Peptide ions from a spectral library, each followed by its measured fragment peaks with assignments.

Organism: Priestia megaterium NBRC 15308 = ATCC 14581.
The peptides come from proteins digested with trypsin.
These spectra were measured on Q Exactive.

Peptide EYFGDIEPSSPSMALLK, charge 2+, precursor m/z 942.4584
1. 130.09 76 "y_1-NH3"
2. 136.08 219 "imm Y"
3. 147.11 65 "y_1"
4. 167.08 51 "int. PS-H2O"
5. 169.13 66
6. 185.09 55 "int. PS"
7. 197.13 58
8. 199.07 62
9. 201.12 94
10. 202.09 81
11. 205.10 153 "int. FG"
12. 211.14 53
13. 217.13 96
14. 240.13 52
15. 243.13 156 "int. IE"
16. 245.13 59
17. 247.11 243
18. 254.11 75
19. 258.14 56
20. 265.12 500 "a_2"
21. 275.10 167 "b_2-H2O"
22. 283.14 99 "int. YF-CO"
23. 293.11 164 "b_2"
24. 298.12 75 "int. PSM-H2O"
25. 311.14 76 "int. YF"
26. 316.13 51 "int. PSM"
27. 320.12 1000 "int. FGD"
28. 333.18 59
29. 361.18 69
30. 373.28 59 "y_3"
31. 377.20 65
32. 387.17 123
33. 394.18 79
34. 405.22 77
35. 422.17 206 "b_3-H2O"
36. 438.16 108
37. 444.32 121 "y_4"
38. 456.20 55
39. 479.19 65 "b_4-H2O"
40. 482.24 107
41. 483.19 77 "int. YFGD"
42. 500.26 160 "int. PSMAL"
43. 540.27 50
44. 549.23 50
45. 551.24 60
46. 566.23 86
47. 569.27 55
48. 594.22 125 "b_5-H2O"
49. 613.34 81 "int. PSMALL"
50. 640.27 53
51. 658.29 73
52. 680.28 58
53. 736.39 136
54. 743.38 59
55. 753.36 80
56. 759.44 312 "y_7"
57. 771.37 124
58. 846.47 142 "y_8"
59. 884.46 66
60. 933.50 63 "y_9"
61. 1012.55 55 "y_10-H2O"
62. 1030.56 842 "y_10"
63. 1141.59 145 "y_11-H2O"
64. 1159.60 108 "y_11"
Reliability: 0.99

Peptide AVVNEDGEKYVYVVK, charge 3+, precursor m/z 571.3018
1. 119.05 25
2. 120.08 31
3. 129.10 557 "y_1-H2O"
4. 130.06 215
5. 130.09 161 "y_1-NH3"
6. 136.08 303 "imm Y"
7. 143.08 39
8. 143.12 1000 "a_2"
9. 147.11 241 "y_1"
10. 159.09 27
11. 169.10 52
12. 169.13 87
13. 170.06 31
14. 171.11 250 "b_2"
15. 171.15 20
16. 175.12 145
17. 183.15 47
18. 186.12 30
19. 187.11 24
20. 197.09 37
21. 197.13 37
22. 199.07 24
23. 201.12 36
24. 214.12 85
25. 215.14 67
26. 217.14 92
27. 218.15 30
28. 226.08 33
29. 228.17 72 "y_2-H2O"
30. 235.14 95
31. 243.13 63
32. 244.09 63
33. 245.13 115
34. 246.18 122 "y_2"
35. 247.11 20
36. 263.14 65
37. 267.12 44
38. 276.17 42
39. 284.20 22
40. 295.11 23
41. 361.20 72
42. 387.20 22
43. 400.22 26
44. 404.22 22
45. 459.27 135
46. 483.23 31
47. 500.26 68
48. 501.25 31
49. 508.31 55 "y_4"
50. 615.28 77
51. 633.29 20
52. 653.37 34
53. 671.34 222
54. 721.86 30 "y_12++"
55. 728.36 122
56. 770.43 38 "y_6"
57. 799.45 25
58. 839.41 42
59. 846.45 27
60. 857.41 165
61. 898.51 71
62. 935.40 40
63. 954.47 30
64. 1084.61 29 "y_9"
Reliability: 0.99

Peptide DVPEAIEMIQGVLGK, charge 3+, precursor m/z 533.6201
1. 127.09 138
2. 129.09 18
3. 129.10 270 "y_1-H2O"
4. 129.11 28
5. 130.09 54 "y_1-NH3"
6. 142.09 134
7. 143.12 28
8. 147.11 99 "y_1"
9. 152.07 32
10. 169.10 83
11. 174.64 27
12. 185.13 72 "int. AI"
13. 186.12 60 "y_2-H2O"
14. 187.11 1000 "a_2"
15. 199.11 180 "int. PE-CO"
16. 204.13 279 "y_2"
17. 215.10 67 "b_2"
18. 223.56 47
19. 227.10 312 "int. PE"
20. 231.10 30
21. 242.15 43 "int. IQ"
22. 267.14 31
23. 285.16 87 "int. QGV"
24. 292.18 69
25. 298.14 484 "int. PEA"
26. 310.14 29
27. 317.22 215 "y_3"
28. 338.13 35
29. 373.55 30
30. 383.23 107
31. 395.52 31
32. 411.22 79 "int. PEAI"
33. 473.31 194 "y_5"
34. 473.37 20
35. 540.27 97 "int. PEAIE"
36. 584.34 320 "y_6-NH3"
37. 595.31 32
38. 601.37 77 "y_6"
39. 671.31 119 "int. PEAIEM"
40. 714.45 62 "y_7"
41. 748.22 35
42. 768.46 32
Reliability: 0.99

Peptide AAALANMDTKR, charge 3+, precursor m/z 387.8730
1. 84.08 40 "imm K-NH3"
2. 86.10 687 "imm L/I"
3. 87.06 31 "imm N"
4. 87.09 12
5. 88.04 13 "imm D"
6. 104.05 52 "imm M"
7. 112.09 14 "imm R-NH3"
8. 115.09 1000 "a_2"
9. 116.07 14
10. 129.10 64
11. 141.07 60
12. 141.10 18
13. 143.08 614 "b_2"
14. 147.11 29
15. 153.07 16
16. 157.13 649 "int. AL-CO"
17. 158.09 33 "y_1-NH3"
18. 169.06 49
19. 169.10 116
20. 170.09 35
21. 175.12 341 "y_1"
22. 185.13 261 "int. AL"
23. 185.16 13
24. 186.09 114 "int. AN"
25. 187.14 14
26. 202.63 30 "y_3++"
27. 211.14 39
28. 214.12 95 "b_3"
29. 218.10 29 "int. NM-CO"
30. 224.10 17
31. 230.15 19 "int. TK"
32. 242.15 18
33. 246.09 13 "int. NM"
34. 256.16 51 "int. AAL"
35. 299.17 20 "int. LAN"
36. 300.10 11
37. 303.21 37 "y_2"
38. 325.67 54 "y_5++"
39. 360.24 10
40. 401.19 10
41. 404.26 250 "y_3"
42. 501.28 21 "y_4-H2O"
43. 502.26 20 "y_4-NH3"
44. 519.29 214 "y_4"
45. 632.32 10 "y_5-H2O"
46. 633.30 10 "y_5-NH3"
47. 650.33 189 "y_5"
48. 671.35 36
49. 747.35 111 "y_6-NH3"
50. 764.37 258 "y_6"
51. 775.34 17
52. 818.38 103 "y_7-NH3"
53. 835.41 271 "y_7"
54. 846.38 11
55. 948.49 25 "y_8"
Reliability: 0.99

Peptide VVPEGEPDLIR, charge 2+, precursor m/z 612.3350
1. 86.10 223 "imm L/I"
2. 87.06 30
3. 103.05 24
4. 104.05 41
5. 120.08 1000
6. 126.09 21
7. 129.10 130
8. 130.09 43
9. 147.11 53
10. 155.12 46
11. 157.10 27
12. 158.09 18 "y_1-NH3"
13. 171.15 205 "a_2"
14. 173.06 23
15. 173.13 225
16. 175.12 150 "y_1"
17. 177.10 533
18. 187.07 20
19. 199.11 310
20. 199.14 36 "b_2"
21. 201.12 54
22. 203.12 52
23. 205.10 247
24. 214.12 19
25. 216.10 22
26. 217.10 23
27. 219.15 299
28. 221.08 20
29. 226.15 40
30. 227.10 206
31. 235.11 24
32. 239.10 21
33. 240.13 38
34. 244.17 119
35. 247.11 24
36. 247.14 73
37. 274.12 345
38. 284.12 77
39. 285.01 57
40. 287.01 34
41. 292.13 170
42. 299.06 32
43. 301.06 24
44. 326.17 25
45. 331.20 100
46. 342.18 25
47. 355.07 61
48. 357.07 118
49. 359.21 32
50. 385.17 39
51. 401.29 182 "y_3"
52. 413.17 61
53. 417.24 55
54. 547.27 31
55. 661.32 114
56. 761.38 21
57. 799.43 337 "y_7"
58. 817.41 53
59. 818.41 101
60. 847.37 70
61. 910.46 44 "y_8-H2O"
62. 928.47 99 "y_8"
63. 978.42 38
64. 1025.52 73 "y_9"
Reliability: 0.99